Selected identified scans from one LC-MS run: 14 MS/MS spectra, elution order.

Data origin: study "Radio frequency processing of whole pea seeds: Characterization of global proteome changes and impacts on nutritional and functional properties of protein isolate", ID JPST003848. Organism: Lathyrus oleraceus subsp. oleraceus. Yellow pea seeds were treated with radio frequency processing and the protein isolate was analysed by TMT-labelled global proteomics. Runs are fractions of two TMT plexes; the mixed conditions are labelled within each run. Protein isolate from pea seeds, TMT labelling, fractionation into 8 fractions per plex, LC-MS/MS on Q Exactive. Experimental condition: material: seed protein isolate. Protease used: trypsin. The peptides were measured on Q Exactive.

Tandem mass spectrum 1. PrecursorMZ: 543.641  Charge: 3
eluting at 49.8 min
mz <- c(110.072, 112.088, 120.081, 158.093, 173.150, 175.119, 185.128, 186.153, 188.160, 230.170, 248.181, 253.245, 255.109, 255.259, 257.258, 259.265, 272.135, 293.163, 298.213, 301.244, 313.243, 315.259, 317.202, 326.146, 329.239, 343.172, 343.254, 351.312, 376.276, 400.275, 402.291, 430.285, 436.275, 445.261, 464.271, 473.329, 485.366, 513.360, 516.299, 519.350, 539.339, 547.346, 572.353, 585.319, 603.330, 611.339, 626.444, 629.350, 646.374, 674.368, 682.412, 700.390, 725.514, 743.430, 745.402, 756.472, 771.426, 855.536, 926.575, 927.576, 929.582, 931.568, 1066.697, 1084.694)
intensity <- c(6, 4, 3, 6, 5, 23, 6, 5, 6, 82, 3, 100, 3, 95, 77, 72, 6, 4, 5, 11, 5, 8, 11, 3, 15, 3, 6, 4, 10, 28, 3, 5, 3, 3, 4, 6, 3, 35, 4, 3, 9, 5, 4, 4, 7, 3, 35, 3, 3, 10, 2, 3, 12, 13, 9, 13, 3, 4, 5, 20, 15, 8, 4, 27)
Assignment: [TMT6plex]-TNASAALAAGIFHR, probability 90%
Share of listed intensity explained: 19%; Bonds covered: 9 of 13
Fragment ions:
110.072 imm(H)
112.088 imm(R-17)
120.081 imm(F)
158.093 y1-17
175.119 y1
230.170 tag ion
445.261 b2
516.299 b3
585.319 b4-18
603.330 b4
629.350 y5
646.374 a5
674.368 b5
700.390 y6
745.402 b6
771.426 y7
Likely interfering peptide: [TMT6plex]-VALLVANR, charge 2, m/z 542.86; its peaks: b2 400.275, b3 513.360, y5 572.353, b4 626.444, b5 725.514, y7 756.472

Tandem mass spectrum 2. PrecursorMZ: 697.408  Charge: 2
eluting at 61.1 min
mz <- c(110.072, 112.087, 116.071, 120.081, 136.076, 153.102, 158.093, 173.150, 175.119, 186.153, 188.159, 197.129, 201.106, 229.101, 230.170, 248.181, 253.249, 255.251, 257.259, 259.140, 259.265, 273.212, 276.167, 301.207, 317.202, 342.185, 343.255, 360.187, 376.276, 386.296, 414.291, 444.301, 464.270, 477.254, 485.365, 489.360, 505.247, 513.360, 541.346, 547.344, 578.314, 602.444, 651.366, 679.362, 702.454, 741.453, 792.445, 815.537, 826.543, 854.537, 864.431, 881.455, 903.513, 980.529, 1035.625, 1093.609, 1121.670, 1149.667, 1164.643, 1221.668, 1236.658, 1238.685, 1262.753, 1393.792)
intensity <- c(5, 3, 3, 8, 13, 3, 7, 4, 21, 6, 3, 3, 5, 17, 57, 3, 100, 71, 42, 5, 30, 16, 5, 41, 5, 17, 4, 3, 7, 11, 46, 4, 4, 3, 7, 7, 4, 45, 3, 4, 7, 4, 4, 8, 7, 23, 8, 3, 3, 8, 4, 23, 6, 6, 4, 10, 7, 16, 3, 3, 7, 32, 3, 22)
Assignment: [TMT6plex]-ALVPMIYTTR, probability 99%
Share of listed intensity explained: 44%; Bonds covered: 7 of 9
Fragment ions:
112.087 imm(R-17)
136.076 imm(Y)
158.093 y1-17
175.119 y1
230.170 tag ion
259.140 y2-17
273.212 a1
276.167 y2
301.207 b1
342.185 PMI internal
360.187 y3-17
386.296 a2
414.291 b2
485.365 a3
505.247 PMIY internal
513.360 b3
741.453 b5
826.543 a6
854.537 b6
864.431 y7-17
881.455 y7
980.529 y8
1093.609 y9
Likely interfering peptide: [TMT6plex]-SFNTIILK[TMT6plex], charge 2, m/z 697.45; its peaks: y1 376.276, b2 464.270, y2 489.360, b3 578.314, y3 602.444, b4 679.362, b5 792.445

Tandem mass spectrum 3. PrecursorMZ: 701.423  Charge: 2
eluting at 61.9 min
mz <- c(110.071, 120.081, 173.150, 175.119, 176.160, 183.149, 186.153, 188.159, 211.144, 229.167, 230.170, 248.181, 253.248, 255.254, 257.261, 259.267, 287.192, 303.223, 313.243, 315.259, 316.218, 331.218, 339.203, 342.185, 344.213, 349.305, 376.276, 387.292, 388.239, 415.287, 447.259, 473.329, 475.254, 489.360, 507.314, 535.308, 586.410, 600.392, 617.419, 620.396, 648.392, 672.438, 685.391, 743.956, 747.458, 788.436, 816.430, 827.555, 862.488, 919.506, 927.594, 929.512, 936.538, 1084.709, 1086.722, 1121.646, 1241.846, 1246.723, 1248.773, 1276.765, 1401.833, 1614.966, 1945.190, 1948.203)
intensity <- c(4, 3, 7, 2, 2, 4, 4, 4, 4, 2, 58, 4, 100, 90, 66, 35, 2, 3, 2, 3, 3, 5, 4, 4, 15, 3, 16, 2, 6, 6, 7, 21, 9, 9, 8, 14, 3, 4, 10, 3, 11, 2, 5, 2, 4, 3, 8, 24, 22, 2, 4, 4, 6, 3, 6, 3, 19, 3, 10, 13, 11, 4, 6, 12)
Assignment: [TMT6plex]-NMPLMLPK[TMT6plex], probability 90%
Share of listed intensity explained: 23%; Bonds covered: 6 of 7
Fragment ions:
230.170 tag ion
316.218 a1
344.213 b1
376.276 y1
447.259 a2
473.329 y2
475.254 b2
586.410 y3
685.391 b4
788.436 a5
816.430 b5
927.594 y6
929.512 b6
1401.833 p
Likely interfering peptide: [TMT6plex]-TGFLVDGK[TMT6plex]PIQLK[TMT6plex], charge 3, m/z 701.78; its peaks: b2 388.239, y2 489.360, b3 535.308, y3 617.419, b4 648.392, b5 747.458, y5 827.555, b6 862.488, b7 919.506, b8 1276.765, b11 1614.966

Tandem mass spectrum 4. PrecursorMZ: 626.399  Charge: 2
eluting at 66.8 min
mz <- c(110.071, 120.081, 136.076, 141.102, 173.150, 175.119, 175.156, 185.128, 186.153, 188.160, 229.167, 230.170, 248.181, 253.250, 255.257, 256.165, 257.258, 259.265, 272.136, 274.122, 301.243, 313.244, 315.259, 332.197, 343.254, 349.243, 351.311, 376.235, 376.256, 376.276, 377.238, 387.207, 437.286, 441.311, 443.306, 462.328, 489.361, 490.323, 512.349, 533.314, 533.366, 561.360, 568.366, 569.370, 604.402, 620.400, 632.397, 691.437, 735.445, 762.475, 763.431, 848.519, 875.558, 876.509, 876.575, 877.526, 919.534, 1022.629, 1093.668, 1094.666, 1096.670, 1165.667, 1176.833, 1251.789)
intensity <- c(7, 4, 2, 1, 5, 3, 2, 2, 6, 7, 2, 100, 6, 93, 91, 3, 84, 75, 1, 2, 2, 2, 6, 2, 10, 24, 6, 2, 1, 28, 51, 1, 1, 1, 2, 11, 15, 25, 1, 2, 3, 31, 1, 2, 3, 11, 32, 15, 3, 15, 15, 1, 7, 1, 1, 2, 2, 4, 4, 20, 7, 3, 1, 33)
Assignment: [TMT6plex]-FIAAMLK[TMT6plex], probability 99%
Share of listed intensity explained: 48%; Bonds covered: 6 of 6
Fragment ions:
120.081 imm(F)
230.170 tag ion
256.165 IAA internal
274.122 AAM internal
349.243 a1
376.276 y1
377.238 b1
387.207 IAAM internal
462.328 a2
489.361 y2
490.323 b2
533.366 a3
561.360 b3
604.402 a4
620.400 y3
632.397 b4
691.437 y4
735.445 a5
762.475 y5
763.431 b5
875.558 y6
1251.789 p

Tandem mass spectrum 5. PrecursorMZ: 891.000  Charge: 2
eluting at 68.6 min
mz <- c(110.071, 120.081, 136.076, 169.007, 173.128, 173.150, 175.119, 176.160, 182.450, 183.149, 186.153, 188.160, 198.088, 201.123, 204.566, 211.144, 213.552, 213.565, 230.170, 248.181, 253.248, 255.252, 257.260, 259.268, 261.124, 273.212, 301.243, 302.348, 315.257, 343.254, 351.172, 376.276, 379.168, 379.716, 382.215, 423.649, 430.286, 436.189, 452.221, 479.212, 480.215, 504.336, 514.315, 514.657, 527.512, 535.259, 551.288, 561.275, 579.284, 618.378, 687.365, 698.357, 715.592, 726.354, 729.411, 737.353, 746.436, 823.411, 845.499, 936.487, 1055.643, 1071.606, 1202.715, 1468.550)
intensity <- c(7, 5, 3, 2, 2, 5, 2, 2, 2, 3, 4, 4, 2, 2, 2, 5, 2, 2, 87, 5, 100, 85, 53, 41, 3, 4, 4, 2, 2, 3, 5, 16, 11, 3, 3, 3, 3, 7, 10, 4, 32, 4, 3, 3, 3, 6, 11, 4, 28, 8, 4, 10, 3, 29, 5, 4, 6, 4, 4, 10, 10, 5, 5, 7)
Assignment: [+229.1629]-C[+45.9877]TVFPLVQNQK[+229.1629], probability 90%
Fragment ions:
120.081 imm(F)
230.170 tag ion
351.172 a1
376.276 y1
379.168 b1
452.221 a2
480.215 b2
504.336 y2
551.288 a3
561.275 b3-18
579.284 b3
618.378 y3
698.357 a4
726.354 b4
729.411 y4-17
746.436 y4
823.411 b5
845.499 y5
936.487 b6
1055.643 y7
1202.715 y8

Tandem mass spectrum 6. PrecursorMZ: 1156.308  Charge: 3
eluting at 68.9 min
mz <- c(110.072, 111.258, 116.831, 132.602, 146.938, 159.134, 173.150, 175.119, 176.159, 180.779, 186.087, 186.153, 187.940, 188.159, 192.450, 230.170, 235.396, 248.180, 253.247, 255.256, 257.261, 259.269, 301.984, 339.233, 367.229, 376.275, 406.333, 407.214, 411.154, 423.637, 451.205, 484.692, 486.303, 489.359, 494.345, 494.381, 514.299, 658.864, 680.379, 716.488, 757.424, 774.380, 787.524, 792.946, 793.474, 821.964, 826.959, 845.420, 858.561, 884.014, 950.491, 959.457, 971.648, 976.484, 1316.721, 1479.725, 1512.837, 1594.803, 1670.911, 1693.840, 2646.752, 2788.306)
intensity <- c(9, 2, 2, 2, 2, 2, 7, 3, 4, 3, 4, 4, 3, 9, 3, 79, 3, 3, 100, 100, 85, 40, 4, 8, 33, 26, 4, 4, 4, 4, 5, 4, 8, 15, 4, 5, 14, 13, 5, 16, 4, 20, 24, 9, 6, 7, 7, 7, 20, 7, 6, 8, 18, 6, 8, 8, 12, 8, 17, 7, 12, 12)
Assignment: [+229.1629]-HFMEANK[+229.1629]PVASIC[+45.9877]HGQQILAAGGLLK[+229.1629], probability 90%
Fragment ions:
110.072 imm(H)
186.087 AGG internal
230.170 tag ion
339.233 a1
367.229 b1
376.275 y1
451.205 HGQQ internal
486.303 a2
489.359 y2
514.299 b2
658.864 b7(2+)
716.488 y5
774.380 b4
787.524 y6
826.959 b11-18(2+)
845.420 b5
858.561 y7
959.457 b6
971.648 y8
1316.721 b7
1512.837 b9
1670.911 b11

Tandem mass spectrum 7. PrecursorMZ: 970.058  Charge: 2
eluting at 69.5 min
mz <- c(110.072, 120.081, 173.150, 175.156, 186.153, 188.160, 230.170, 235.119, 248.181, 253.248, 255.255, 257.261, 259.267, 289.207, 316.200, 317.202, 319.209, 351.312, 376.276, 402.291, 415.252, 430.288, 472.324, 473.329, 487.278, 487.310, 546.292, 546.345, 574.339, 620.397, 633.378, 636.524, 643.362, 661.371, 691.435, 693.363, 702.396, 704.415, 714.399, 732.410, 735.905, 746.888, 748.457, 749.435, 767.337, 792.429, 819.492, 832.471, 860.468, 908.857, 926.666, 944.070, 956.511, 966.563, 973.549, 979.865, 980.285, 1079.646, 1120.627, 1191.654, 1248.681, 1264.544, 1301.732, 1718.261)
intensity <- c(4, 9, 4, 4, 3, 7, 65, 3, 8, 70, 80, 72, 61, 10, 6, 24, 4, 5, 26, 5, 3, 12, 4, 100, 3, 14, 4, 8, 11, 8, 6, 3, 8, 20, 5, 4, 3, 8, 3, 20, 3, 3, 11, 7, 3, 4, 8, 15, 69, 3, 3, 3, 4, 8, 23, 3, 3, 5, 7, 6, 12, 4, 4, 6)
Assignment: [TMT6plex]-SLGSSAQIFAGAFPK[TMT6plex], probability 99%
Share of listed intensity explained: 56%; Bonds covered: 14 of 14
Fragment ions:
120.081 imm(F)
230.170 tag ion
289.207 a1
317.202 b1
376.276 y1
402.291 a2
430.288 b2
473.329 y2
487.310 b3
546.345 a4
574.339 b4
620.397 y3
633.378 a5
643.362 b5-18
661.371 b5
691.435 y4
704.415 a6
714.399 b6-18
732.410 b6
748.457 y5
819.492 y6
832.471 a7
860.468 b7
966.563 y7
973.549 b8
1079.646 y8
1120.627 b9
1191.654 b10
1248.681 b11

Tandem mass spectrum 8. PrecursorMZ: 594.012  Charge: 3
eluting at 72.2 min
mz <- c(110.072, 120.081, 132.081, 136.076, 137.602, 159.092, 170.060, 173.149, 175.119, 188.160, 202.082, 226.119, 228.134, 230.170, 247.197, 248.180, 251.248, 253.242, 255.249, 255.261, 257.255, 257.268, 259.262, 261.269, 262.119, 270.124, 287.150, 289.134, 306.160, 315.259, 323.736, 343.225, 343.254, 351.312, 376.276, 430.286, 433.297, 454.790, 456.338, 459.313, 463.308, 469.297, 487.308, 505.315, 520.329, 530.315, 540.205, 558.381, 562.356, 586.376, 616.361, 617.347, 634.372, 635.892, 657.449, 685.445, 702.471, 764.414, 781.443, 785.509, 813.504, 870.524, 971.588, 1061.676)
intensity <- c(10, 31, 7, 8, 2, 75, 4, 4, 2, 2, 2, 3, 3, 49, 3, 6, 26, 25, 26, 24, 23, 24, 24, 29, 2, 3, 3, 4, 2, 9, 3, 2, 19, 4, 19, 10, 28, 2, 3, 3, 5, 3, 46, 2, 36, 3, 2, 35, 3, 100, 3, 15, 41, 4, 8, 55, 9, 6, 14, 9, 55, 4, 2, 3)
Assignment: [TMT6plex]-ISGVVQWFNSGK[TMT6plex], probability 99%
Share of listed intensity explained: 68%; Bonds covered: 11 of 11
Fragment ions:
120.081 imm(F)
159.092 imm(W)
202.082 NS internal
228.134 VQ internal
230.170 tag ion
262.119 FN internal
315.259 a1
343.254 b1
376.276 y1
430.286 b2
433.297 y2
459.313 a3
469.297 b3-18
487.308 b3
520.329 y3
558.381 a4
586.376 b4
616.361 y4-18
617.347 y4-17
634.372 y4
657.449 a5
685.445 b5
764.414 y5-17
781.443 y5
785.509 a6
813.504 b6

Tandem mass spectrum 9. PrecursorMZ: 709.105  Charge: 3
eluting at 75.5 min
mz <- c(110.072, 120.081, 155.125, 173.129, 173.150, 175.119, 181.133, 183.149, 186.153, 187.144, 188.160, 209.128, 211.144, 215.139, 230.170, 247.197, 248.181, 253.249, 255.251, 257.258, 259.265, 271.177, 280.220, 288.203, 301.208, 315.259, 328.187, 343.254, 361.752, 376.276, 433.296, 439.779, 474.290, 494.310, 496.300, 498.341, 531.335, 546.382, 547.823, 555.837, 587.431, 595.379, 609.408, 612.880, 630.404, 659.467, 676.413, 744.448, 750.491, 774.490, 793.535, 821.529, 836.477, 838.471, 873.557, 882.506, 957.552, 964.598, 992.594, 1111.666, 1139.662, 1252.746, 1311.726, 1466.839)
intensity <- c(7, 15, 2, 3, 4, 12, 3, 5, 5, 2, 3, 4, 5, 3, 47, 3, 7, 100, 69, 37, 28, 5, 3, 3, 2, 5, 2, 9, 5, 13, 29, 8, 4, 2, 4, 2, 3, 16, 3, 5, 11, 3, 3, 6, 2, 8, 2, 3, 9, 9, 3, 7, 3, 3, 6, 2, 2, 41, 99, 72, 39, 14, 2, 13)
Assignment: [TMT6plex]-K[TMT6plex]YAGNFIVDLLGK[TMT6plex], probability 99%
Share of listed intensity explained: 55%; Bonds covered: 12 of 12
Fragment ions:
120.081 imm(F)
230.170 tag ion
328.187 IVD internal
376.276 y1
433.296 y2
439.779 b4(2+)
546.382 y3
587.431 b1
659.467 y4
676.413 b8(2+)
750.491 b2
774.490 y5
793.535 a3
821.529 b3
873.557 y6
964.598 a5
992.594 b5
1111.666 a6
1139.662 b6
1252.746 b7
1466.839 b9

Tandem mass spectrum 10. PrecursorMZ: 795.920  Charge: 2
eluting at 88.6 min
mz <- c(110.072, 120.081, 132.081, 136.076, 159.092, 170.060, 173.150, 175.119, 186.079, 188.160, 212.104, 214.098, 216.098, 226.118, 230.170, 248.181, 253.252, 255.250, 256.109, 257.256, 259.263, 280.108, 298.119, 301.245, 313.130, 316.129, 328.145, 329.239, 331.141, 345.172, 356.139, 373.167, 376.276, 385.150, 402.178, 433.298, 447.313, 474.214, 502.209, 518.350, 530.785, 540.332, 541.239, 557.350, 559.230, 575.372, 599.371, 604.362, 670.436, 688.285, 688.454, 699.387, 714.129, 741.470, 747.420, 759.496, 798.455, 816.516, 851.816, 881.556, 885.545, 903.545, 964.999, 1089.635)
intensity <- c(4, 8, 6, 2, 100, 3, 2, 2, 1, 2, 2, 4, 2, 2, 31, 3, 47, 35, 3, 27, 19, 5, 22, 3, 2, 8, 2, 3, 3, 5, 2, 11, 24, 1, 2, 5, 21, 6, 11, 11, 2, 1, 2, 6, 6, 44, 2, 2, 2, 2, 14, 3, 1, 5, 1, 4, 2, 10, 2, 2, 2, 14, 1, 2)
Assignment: [Acetyl]-SWWWSGAIGAAK[TMT6plex], probability 99%
Share of listed intensity explained: 60%; Bonds covered: 10 of 11
Fragment ions:
159.092 imm(W)
216.098 SGA internal
230.170 tag ion
298.119 b2-18
313.130 WSG-18 internal
316.129 b2
331.141 WSG internal
345.172 WW-28 internal
373.167 WW internal
376.276 y1
402.178 WSGA internal
447.313 y2
474.214 a3
502.209 b3
518.350 y3
575.372 y4
688.285 b4
688.454 y5
759.496 y6
816.516 y7
885.545 y8-18
903.545 y8
1089.635 y9

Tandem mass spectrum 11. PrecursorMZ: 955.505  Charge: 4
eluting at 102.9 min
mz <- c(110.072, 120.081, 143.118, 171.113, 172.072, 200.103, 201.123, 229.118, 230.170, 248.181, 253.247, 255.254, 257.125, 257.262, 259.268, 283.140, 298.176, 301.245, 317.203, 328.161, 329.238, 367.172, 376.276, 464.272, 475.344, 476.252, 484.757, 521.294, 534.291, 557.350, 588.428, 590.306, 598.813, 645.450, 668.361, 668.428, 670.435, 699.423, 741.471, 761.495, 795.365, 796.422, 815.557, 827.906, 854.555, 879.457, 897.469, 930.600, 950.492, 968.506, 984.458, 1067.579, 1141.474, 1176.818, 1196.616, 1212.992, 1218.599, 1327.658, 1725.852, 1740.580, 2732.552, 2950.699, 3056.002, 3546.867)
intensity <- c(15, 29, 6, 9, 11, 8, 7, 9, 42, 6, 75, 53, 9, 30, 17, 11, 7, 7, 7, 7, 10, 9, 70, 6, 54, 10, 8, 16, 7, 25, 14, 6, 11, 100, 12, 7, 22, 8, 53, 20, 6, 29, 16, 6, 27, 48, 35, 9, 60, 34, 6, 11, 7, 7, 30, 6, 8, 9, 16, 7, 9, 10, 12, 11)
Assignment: [TMT6plex]-SFGFQTAVEMAQQAISAAHVEAESAVNGIGLVK[TMT6plex], probability 90%
Share of listed intensity explained: 58%; Bonds covered: 16 of 32
Fragment ions:
110.072 imm(H)
120.081 imm(F)
143.118 AV-28 internal
171.113 AV internal
172.072 NG internal
200.103 AQ internal
201.123 IS internal
229.118 VE internal
230.170 tag ion
257.125 QQ internal
317.203 b1
328.161 AQQ internal
367.172 SAAH internal
376.276 y1
464.272 b2
475.344 y2
521.294 b3
588.428 y3
645.450 y4
668.361 b4
796.422 b5
815.557 y6
879.457 b6-18
897.469 b6
950.492 b7-18
968.506 b7
1067.579 b8
1196.616 b9
1327.658 b10
1725.852 b14

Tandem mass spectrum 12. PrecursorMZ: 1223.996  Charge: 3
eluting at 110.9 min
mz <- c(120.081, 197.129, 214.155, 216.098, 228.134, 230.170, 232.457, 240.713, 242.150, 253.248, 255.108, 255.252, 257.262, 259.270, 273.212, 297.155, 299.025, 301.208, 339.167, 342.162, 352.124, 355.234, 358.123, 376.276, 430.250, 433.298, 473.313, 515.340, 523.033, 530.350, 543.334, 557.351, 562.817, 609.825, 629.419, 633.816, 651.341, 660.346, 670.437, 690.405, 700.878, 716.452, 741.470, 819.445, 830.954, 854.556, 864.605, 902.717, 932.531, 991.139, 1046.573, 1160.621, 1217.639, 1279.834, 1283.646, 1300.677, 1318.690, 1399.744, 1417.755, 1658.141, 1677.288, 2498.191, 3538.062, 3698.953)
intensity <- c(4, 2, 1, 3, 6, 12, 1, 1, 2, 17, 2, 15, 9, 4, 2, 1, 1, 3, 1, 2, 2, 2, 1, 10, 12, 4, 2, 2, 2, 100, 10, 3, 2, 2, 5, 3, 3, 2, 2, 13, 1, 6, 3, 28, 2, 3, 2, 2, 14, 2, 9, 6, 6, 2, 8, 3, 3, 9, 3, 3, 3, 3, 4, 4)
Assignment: [+229.1629]-AEIFELNNGTVQLLVTNLGC[+45.9877]TITSFSVPGK[+229.1629], probability 90%
Fragment ions:
120.081 imm(F)
197.129 VP internal
214.155 QL-28 internal
216.098 TN internal
228.134 LN internal
230.170 tag ion
242.150 QL internal
273.212 a1
301.208 b1
355.234 QLL internal
376.276 y1
430.250 b2
433.298 y2
515.340 a3
530.350 y3
543.334 b3
629.419 y4
690.405 b4
716.452 y5
819.445 b5
932.531 b6
1046.573 b7
1160.621 b8
1217.639 b9
1300.677 b10-18
1318.690 b10
1399.744 b11-18
1417.755 b11

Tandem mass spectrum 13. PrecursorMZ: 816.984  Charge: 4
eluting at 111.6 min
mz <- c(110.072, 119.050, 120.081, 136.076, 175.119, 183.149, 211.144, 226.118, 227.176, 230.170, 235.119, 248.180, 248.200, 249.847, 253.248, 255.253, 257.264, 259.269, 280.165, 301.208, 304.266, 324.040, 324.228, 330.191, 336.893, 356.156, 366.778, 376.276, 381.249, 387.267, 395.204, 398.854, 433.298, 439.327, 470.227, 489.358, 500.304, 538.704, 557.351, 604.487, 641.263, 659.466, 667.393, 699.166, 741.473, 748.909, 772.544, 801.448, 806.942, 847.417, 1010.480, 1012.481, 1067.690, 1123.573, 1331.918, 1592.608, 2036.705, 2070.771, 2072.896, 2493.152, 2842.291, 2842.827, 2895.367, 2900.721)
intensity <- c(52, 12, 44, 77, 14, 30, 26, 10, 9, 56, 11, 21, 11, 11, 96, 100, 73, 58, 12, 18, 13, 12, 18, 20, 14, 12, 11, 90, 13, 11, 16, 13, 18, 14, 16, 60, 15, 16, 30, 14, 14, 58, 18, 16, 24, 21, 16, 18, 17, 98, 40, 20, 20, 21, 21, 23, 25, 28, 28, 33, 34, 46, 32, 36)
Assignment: [TMT6plex]-AAAGTMDYIIDTISAVHPLLPLLGLLK[TMT6plex], probability 90%
Share of listed intensity explained: 35%; Bonds covered: 9 of 26
Fragment ions:
110.072 imm(H)
136.076 imm(Y)
230.170 tag ion
301.208 b1
324.228 PLL internal
376.276 y1
381.249 PLLG internal
395.204 SAVH internal
489.358 y2
500.304 b4
659.466 y4
772.544 y5
847.417 b7
1010.480 b8
1123.573 b9

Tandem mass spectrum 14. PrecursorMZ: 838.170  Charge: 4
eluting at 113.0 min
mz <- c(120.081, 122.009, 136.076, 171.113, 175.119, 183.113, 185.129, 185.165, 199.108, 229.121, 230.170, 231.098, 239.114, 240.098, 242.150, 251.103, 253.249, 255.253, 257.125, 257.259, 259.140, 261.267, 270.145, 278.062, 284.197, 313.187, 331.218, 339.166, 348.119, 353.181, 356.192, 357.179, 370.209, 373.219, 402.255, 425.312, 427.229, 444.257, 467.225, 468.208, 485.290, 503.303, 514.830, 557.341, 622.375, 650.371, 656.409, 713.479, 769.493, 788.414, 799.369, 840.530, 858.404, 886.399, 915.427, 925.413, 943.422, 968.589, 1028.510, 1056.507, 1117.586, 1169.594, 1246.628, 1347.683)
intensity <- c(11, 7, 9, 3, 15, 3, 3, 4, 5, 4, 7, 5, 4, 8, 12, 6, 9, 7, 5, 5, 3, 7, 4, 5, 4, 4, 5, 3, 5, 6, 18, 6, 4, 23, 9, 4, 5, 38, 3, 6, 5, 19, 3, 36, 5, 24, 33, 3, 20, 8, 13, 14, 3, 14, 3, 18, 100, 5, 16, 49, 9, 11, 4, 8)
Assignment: [+229.1629]-TATFC[+45.9877]SGILQQLDYSVTEC[+45.9877]QALVLAPTR, probability 90%
Fragment ions:
120.081 imm(F)
136.076 imm(Y)
171.113 GI internal
175.119 y1
185.129 AL internal
199.108 PT internal
230.170 tag ion
231.098 TE internal
242.150 LQ internal
251.103 YS internal
257.125 QQ internal
259.140 y2-17
270.145 APT internal
278.062 C[+45.9877]Q internal
284.197 GIL internal
313.187 QAL internal
331.218 b1
356.192 y3-17
357.179 QLD internal
370.209 LQQ internal
373.219 y3
402.255 b2
427.229 y4-17
444.257 y4
485.290 b3-18
503.303 b3
557.341 y5
622.375 a4
650.371 b4
656.409 y6
769.493 y7
799.369 b5
840.530 y8
858.404 a6
886.399 b6
915.427 a7
925.413 b7-18
943.422 b7
968.589 y9
1028.510 a8
1056.507 b8
1117.586 y10
1169.594 b9
1246.628 y11
1347.683 y12